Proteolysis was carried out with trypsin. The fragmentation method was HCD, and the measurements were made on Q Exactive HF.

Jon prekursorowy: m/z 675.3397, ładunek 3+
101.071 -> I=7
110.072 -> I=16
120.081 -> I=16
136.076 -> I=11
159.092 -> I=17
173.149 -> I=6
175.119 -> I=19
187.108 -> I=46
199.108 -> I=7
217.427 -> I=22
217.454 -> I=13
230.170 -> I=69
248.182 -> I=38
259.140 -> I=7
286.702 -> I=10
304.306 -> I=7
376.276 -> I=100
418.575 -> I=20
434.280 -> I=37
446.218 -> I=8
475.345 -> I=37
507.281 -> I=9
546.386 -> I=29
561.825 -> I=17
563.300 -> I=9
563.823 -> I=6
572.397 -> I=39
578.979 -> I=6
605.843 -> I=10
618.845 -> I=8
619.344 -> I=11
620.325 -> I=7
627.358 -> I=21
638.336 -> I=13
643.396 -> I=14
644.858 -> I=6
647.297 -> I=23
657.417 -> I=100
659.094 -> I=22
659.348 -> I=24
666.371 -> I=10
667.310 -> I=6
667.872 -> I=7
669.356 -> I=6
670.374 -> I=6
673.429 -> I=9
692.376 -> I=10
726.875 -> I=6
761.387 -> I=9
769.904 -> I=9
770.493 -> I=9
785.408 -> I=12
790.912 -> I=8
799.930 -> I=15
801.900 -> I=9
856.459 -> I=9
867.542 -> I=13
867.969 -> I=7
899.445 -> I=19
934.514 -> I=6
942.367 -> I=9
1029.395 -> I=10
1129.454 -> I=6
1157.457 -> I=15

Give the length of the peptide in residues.
13 residues in total.

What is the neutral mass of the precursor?
2022.997 Da; that is (m/z − 1.00728) times 3.

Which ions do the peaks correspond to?
101.071 immonium Q, 136.076 immonium Y, 230.170 whole tag, 286.702 y3++, 376.276 y1, 434.280 y6++, 475.345 y2, 572.397 y3, 667.310 b3, 770.493 y5, 867.542 y6, 942.367 b5, 1029.395 b6, 1157.457 b7

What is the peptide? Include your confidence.
[TMT6plex]-YC[Carbamidomethyl]NC[Carbamidomethyl]N[Deamidated]SQPPTPVK[TMT6plex]
Estimated confidence: 0.95

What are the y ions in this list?
y1, y2, y3, y5 and y6.